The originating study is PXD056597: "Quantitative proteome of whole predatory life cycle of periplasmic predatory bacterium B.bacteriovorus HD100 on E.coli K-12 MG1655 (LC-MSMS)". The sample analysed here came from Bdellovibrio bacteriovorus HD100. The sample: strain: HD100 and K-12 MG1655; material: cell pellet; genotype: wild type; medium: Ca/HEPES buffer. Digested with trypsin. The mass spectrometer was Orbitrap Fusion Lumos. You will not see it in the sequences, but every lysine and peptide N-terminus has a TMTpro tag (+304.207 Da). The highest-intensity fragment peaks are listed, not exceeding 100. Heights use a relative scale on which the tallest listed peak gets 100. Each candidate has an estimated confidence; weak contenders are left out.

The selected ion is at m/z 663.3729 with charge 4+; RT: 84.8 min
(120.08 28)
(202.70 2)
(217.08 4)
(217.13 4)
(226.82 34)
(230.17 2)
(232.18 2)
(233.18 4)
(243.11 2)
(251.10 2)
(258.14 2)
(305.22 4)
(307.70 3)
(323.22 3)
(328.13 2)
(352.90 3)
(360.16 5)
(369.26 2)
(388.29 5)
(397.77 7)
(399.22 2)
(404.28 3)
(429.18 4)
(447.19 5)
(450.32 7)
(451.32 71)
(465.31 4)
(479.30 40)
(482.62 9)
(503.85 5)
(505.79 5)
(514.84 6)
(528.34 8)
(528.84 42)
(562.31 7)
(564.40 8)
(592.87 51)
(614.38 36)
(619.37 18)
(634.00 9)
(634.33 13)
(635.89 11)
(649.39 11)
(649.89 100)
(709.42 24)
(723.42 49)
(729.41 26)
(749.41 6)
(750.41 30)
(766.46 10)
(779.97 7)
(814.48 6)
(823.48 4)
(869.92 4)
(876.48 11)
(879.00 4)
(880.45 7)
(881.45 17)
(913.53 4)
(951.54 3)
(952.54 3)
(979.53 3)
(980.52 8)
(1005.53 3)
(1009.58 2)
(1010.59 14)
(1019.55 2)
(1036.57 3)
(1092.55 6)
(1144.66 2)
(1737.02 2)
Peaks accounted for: y1 at 451.32, y2 at 614.38, y2++ at 307.70, y3 at 729.41, y4 at 876.48, y5 at 1005.53, y6 at 1092.55, b1++ at 369.26, b2++ at 397.77, b3++ at 479.30, b4++ at 528.84, b5++ at 592.87, b6++ at 649.89, b7++ at 723.42, b8++ at 779.97, b9++ at 823.48, b9-H2O++ at 814.48, b10-H2O++ at 879.00, b11-H2O++ at 952.54, SE internal at 217.08, QN internal at 243.11, imm. F at 120.08, tag ion at 305.22
Ranked matches: {"KGYVQNFISEFDYK": "99%"}
Modifications: only the fixed ones
Chemical formula: C106[13C]21H191N21[15N]6O33
Theoretical neutral mass: 2649.4624 Da
Error: +0.0 ppm
Share of listed intensity explained: 60%
Bonds covered: 13 of 13
Source protein: Phenol 2-monooxygenase (Bd2437, Q6MKF7)
Location: 188-201
Probable co-eluting peptide: ATAAMMVPFDSIK/3 at m/z 664.04, with y2 at 564.40, b4 at 619.37, b5 at 750.41, b6 at 881.45, y5 at 913.53, b7 at 980.52, y6 at 1010.59